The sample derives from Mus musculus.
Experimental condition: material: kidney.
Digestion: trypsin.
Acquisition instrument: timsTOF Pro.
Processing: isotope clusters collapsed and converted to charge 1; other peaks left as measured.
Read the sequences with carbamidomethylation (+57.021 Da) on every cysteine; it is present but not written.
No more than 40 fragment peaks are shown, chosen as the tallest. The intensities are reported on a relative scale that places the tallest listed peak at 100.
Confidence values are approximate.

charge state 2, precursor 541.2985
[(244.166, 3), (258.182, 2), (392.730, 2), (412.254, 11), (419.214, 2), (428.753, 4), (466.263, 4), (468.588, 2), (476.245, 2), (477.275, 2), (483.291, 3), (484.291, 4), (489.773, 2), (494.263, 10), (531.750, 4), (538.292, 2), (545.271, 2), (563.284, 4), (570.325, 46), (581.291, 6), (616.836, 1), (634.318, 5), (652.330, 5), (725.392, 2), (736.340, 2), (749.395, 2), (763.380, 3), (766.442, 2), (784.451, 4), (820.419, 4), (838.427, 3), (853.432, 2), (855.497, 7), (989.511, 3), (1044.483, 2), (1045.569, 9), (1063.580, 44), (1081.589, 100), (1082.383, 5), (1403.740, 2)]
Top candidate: EPAK[hydroxyisobutyryl]SAPAPK - 90%
Modified residues: hydroxyisobutyrylation on K4; Monoisotopic mass: 1080.5815 Da; Backbone bonds with an ion: 6 of 9; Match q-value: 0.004; Observed mass: 1080.582 Da; Order taken from the database: E1-P2, P7-A8, P9-K10
Labelled peaks: [(1081.589, "prec"), (570.325, "y6"), (412.254, "y4"), (494.263, "b4-H2O"), (855.497, "y8"), (581.291, "b5-H2O"), (652.330, "b6-H2O"), (820.419, "b8-H2O"), (466.263, "y5-NH3"), (784.451, "y7"), (244.166, "y2"), (483.291, "y5"), (838.427, "b8"), (392.730, "y7²⁺"), (766.442, "y7-H2O")]